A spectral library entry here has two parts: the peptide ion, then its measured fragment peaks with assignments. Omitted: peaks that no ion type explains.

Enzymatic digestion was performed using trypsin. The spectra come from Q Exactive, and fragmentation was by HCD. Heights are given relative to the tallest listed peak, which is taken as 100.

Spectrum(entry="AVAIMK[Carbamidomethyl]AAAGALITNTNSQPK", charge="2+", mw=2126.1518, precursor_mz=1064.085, ions=[(171.112, 11, "b2"), (242.149, 49, "b3"), (244.165, 48, "y2"), (317.163, 13, "internal MK[Carbamidomethyl]"), (327.238, 20, "a4"), (355.232, 37, "b4"), (459.256, 19, "y4"), (486.273, 19, "b5"), (573.295, 9, "y5"), (654.361, 9, "b6-NH3"), (671.387, 18, "b6"), (674.345, 13, "y6"), (725.397, 11, "b7-NH3"), (742.425, 78, "b7"), (788.390, 17, "y7"), (796.440, 7, "b8-NH3"), (813.462, 66, "b8"), (821.445, 20, "y16++"), (867.473, 8, "b9-NH3"), (884.497, 67, "b9"), (886.966, 21, "y17++"), (889.432, 55, "y8"), (941.522, 19, "b10"), (943.512, 21, "y18++"), (979.017, 11, "y19++"), (1002.521, 44, "y9"), (1012.557, 30, "b11"), (1055.068, 10, "precursor-H2O++"), (1055.574, 34, "precursor-NH3++"), (1115.599, 39, "y10"), (1125.640, 25, "b12"), (1186.641, 26, "y11"), (1226.636, 7, "y12-NH3"), (1238.723, 30, "b13"), (1243.658, 100, "y12"), (1297.661, 4, "y13-NH3"), (1314.695, 72, "y13"), (1385.732, 84, "y14"), (1456.767, 84, "y15"), (1641.895, 25, "y16"), (1772.919, 21, "y17")])
Confidence in the match: 0.90

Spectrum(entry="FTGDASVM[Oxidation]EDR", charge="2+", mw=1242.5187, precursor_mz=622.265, ions=[(102.055, 9, "immonium E"), (120.080, 100, "immonium F"), (159.076, 10, "internal TG"), (175.118, 35, "y1"), (221.127, 94, "a2"), (231.112, 12, "b2-H2O"), (244.091, 7, "internal GDA"), (249.122, 51, "b2"), (274.101, 13, "internal TGD"), (288.133, 11, "b3-H2O"), (290.146, 7, "y2"), (345.138, 10, "internal TGDA"), (421.172, 13, "b4"), (502.223, 8, "y4-CH4SO"), (548.728, 13, "y10++"), (566.213, 20, "y4"), (665.287, 22, "y5"), (688.325, 12, "y6-CH4SO"), (752.319, 48, "y6"), (759.360, 14, "y7-CH4SO"), (823.354, 32, "y7"), (931.407, 45, "y9-CH4SO"), (938.381, 11, "y8"), (995.404, 100, "y9"), (1096.444, 19, "y10")])
Confidence in the match: 0.99